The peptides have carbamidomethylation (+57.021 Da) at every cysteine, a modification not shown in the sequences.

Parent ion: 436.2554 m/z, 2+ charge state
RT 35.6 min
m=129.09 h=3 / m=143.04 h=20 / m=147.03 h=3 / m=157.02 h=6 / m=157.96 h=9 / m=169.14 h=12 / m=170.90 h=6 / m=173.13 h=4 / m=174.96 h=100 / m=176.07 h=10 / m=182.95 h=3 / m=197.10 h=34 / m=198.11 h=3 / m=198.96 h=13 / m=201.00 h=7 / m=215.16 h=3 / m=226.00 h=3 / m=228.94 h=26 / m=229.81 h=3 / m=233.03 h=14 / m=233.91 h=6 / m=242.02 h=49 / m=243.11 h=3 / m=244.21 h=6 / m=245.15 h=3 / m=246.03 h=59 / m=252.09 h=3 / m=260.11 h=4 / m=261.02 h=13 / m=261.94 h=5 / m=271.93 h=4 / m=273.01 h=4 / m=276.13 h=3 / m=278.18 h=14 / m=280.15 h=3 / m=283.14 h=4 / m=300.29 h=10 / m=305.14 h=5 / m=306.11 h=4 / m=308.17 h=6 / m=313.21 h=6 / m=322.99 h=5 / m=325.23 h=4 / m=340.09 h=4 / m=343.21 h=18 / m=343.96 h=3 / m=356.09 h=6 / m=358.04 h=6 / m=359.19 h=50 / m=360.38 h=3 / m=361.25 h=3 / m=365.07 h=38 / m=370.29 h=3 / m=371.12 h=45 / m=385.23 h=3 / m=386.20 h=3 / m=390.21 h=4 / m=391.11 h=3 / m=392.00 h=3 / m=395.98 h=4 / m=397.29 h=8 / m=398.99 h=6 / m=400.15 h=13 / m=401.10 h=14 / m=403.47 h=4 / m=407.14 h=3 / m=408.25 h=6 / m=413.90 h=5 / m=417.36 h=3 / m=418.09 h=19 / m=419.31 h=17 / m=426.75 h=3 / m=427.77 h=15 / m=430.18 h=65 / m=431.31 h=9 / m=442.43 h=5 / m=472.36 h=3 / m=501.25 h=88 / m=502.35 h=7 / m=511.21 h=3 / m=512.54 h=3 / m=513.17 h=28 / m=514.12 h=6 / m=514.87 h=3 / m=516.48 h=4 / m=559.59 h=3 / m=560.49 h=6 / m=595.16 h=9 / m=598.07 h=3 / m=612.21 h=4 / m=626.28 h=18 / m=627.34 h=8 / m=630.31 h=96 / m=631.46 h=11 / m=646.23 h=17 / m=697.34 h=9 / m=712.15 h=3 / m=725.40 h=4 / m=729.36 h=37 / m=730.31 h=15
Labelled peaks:
174.96 → y1
630.31 → y6
501.25 → y5
430.18 → y4
246.03 → y2
359.19 → y3
242.02 → b3
371.12 → b4
365.07 → y7^2+
729.36 → y7
513.17 → b6
143.04 → b2
626.28 → b7
730.31 → y7 M+1
631.46 → y6 M+1
431.31 → y4 M+1
697.34 → b8
627.34 → b7 M+1
502.35 → y5 M+1
514.12 → b6 M+1
157.02 → y1-H2O
360.38 → y3 M+1
Best hit: AAVEAAIAR
Certainty: near certain, 99%
PTMs: none; Formula: C37H66N12O12; Calculated monoisotopic mass: 870.4923 Da; Mass error: +4.5 ppm; Cleavages seen: 7 of 8; Protein match: Ion-translocating oxidoreductase complex subunit C (rsxC, P58324); Organism: Escherichia coli; Neutral mass: 870.496 Da

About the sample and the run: The sample originates from Escherichia coli. For digestion, trypsin was used. Acquisition details: instrument LTQ Orbitrap Elite, fragmentation CID. Fragment m/z values are accurate only to about 0.5.